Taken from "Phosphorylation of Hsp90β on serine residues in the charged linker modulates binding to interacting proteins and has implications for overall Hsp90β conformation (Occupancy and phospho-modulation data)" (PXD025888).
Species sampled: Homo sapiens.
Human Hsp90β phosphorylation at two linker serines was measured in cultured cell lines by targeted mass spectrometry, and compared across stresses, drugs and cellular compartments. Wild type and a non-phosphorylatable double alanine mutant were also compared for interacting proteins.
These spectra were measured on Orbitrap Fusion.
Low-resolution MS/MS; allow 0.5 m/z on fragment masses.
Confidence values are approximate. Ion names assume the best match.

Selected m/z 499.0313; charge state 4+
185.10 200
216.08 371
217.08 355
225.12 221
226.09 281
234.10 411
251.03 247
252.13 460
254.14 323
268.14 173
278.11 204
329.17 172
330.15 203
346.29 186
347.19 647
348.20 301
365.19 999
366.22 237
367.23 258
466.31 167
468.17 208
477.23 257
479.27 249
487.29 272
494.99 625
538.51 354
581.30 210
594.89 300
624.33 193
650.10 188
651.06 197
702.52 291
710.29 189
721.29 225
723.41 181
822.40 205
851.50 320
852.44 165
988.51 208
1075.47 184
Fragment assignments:
y2 +VK[+8.0142]	254.14
y3 +L	367.23
y6 +DLQ	723.41
y7 +Q	851.50
y8 +H	988.51
y8^2	494.99
y9 +S	1075.47
y9^2	538.51
y10^2 +L	594.89
y12^2 +SQ	702.52
b2 +DK[+8.0142]	252.13
b3 +L	365.19
y4-H2O	477.23
b2-H2O	234.10
b3-H2O	347.19
y8^3 or b6-H2O^2	330.15
b3 M+1	366.22
y7 M+1	852.44
Candidate sequences:
#1 DK[+8.0142]LPQSQLSHQDLQLVK[+8.0142] [very high]
PTMs: a heavy SILAC label on K2 and a heavy SILAC label on K17 | Formula: C74[13C]12H145N21[15N]4O28 | Calculated mass: 1992.0975 Da | Mass error: -0.7 ppm | Share of listed intensity explained: 56% | From protein: Ribosomal protein S6 kinase alpha-1 (RPS6KA1, Q15418) | Residues: 679-695 | Protein's organism: Homo sapiens